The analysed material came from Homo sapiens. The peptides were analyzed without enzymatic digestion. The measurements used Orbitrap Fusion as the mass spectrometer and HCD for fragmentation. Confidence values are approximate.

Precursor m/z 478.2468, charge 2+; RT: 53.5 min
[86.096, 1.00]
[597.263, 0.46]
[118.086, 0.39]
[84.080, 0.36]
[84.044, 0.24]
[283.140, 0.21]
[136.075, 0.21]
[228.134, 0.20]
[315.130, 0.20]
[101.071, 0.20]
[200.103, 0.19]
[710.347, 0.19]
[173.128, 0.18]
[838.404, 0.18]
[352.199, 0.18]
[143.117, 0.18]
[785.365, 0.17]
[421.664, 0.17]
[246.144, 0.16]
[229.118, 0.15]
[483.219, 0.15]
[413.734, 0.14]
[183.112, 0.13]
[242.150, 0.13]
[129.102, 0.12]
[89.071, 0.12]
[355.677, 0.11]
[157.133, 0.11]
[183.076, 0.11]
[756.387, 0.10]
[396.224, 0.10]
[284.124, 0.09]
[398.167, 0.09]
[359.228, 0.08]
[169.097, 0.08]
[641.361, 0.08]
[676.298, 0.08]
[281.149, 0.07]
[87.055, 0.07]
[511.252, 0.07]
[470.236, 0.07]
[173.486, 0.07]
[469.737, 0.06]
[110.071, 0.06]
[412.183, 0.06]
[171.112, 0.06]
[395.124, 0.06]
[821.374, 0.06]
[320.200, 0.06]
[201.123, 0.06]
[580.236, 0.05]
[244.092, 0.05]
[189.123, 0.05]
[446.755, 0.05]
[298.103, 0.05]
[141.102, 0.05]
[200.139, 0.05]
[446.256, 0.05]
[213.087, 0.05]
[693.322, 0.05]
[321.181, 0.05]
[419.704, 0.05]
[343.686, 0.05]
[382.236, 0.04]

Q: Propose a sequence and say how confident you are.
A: AQDPANLQV
Conf.: near certain
Other candidates: none

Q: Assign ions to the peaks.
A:
86.096,imm(L/I)
597.263,b6
118.086,y1
84.044,imm(Q-NH3)
283.140,int(PAN)
228.134,y2-H2O
315.130,b3
101.071,imm(Q)
200.103,b2
710.347,b7
838.404,b8
246.144,y2
229.118,y2-NH3
483.219,b5
242.150,int(LQ)
183.076,b2-NH3
756.387,y7
396.224,int(PANL)
284.124,int(DPA)
398.167,int(DPAN)
359.228,y3
169.097,int(PA)
641.361,y6
87.055,imm(N)
470.236,p-NH3(2+) 13C
469.737,p-NH3(2+)
412.183,b4
821.374,b8-NH3
580.236,b6-NH3
244.092,int(QD)
298.103,b3-NH3
141.102,int(PA-CO)
213.087,int(DP)
693.322,b7-NH3

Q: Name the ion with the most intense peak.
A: m/z 86.096, ion imm(L/I), the immonium ion of leucine or isoleucine.

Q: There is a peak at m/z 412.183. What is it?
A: m/z 412.183: b4, the first 4 residues (AQDP), charge 1+.

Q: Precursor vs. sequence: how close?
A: The theoretical m/z is 478.2458, which gives an error of +2.1 ppm.

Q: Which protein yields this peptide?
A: Adhesion G-protein coupled receptor G2 (ADGRG2, Q8IZP9), residues 467 to 475.